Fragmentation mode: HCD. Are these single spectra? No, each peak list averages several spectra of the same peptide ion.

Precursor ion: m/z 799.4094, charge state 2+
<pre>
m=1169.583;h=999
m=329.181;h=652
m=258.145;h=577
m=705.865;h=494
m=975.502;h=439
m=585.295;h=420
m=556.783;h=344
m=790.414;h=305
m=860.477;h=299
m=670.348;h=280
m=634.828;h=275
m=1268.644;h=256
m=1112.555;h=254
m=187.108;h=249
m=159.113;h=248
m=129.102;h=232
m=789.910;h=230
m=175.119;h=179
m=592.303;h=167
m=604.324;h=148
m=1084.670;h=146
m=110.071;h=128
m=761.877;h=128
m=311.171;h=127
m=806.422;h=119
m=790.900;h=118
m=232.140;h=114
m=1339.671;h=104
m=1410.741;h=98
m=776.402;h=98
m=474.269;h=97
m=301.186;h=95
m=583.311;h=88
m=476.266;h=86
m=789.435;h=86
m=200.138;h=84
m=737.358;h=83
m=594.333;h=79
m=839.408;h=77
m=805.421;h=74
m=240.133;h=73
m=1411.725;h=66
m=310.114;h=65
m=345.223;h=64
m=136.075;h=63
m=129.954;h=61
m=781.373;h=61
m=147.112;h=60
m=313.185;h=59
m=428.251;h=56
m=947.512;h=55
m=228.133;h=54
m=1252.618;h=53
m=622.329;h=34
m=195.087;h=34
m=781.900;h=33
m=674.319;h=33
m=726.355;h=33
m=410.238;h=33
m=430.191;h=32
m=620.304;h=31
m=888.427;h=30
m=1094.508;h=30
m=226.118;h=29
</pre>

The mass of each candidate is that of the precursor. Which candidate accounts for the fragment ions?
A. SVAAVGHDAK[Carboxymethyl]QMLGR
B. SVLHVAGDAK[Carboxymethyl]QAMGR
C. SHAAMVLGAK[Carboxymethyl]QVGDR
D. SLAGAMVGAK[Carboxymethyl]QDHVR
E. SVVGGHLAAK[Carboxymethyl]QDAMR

A

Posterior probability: 99%
What each peak is: imm(H) = 110.071, a2 = 159.113, y1 = 175.119, b2 = 187.108, internal AVG = 228.133, y2 = 232.140, b3-H2O = 240.133, b3 = 258.145, a4 = 301.186, internal GHD = 310.114, b4-H2O = 311.171, b4 = 329.181, y3 = 345.223, b5-H2O = 410.238, b5 = 428.251, y4 = 476.266, a7 = 594.333, y5 = 604.324, b7 = 622.329, b8 = 737.358, y6 = 790.414, prec-NH3++ = 790.900, y11-NH3 = 1252.618, y13 = 1411.725